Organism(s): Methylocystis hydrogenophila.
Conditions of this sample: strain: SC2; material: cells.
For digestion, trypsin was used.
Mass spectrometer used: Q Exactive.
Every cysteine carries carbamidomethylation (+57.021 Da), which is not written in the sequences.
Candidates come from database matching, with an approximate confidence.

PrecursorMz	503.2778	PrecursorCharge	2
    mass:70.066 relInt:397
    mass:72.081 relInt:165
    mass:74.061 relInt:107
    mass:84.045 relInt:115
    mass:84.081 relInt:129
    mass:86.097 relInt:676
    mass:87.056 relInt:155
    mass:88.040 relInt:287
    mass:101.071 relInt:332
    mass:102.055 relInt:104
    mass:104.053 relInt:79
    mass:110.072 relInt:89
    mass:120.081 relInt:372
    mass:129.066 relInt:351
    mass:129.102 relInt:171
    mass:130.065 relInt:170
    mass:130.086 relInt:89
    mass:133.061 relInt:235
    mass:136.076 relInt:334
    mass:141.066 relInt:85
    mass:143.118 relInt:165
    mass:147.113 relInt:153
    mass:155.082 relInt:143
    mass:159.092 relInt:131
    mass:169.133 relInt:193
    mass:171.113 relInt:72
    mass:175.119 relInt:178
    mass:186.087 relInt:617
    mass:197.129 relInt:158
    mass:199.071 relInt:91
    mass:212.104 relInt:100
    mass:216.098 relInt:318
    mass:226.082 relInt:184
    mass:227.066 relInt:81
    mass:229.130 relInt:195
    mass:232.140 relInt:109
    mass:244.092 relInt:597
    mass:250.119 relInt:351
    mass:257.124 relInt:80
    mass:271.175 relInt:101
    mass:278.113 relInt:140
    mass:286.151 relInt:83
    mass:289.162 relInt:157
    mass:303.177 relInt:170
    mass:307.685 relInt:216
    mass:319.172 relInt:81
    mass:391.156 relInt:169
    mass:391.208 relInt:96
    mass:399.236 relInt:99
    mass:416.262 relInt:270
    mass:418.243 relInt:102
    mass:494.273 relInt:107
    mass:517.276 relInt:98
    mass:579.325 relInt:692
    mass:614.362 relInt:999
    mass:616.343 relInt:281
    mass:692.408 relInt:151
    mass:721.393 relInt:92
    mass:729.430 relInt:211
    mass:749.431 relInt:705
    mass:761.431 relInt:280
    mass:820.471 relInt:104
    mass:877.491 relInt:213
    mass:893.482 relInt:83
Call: GAGAGLYLAGR, 99%
Elemental formula: C44H72N14O13
Monoisotopic mass: 1004.5403 Da
Mass error: +0.7 ppm
Intensity explained: 39%
Bond coverage: 9 of 10
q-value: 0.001
Order not fixed by the main ion series: G1-A2
Assignments: 86.097 is imm(L/I); 101.071 is a2; 129.066 is b2; 136.076 is imm(Y); 175.119 is y1; 186.087 is b3; 229.130 is a4; 232.140 is y2; 257.124 is b4; 286.151 is y3-NH3; 303.177 is y3; 399.236 is y4-NH3; 416.262 is y4; 494.273 is p-H2O^2; 579.325 is y5; 692.408 is y6; 749.431 is y7; 820.471 is y8; 877.491 is y9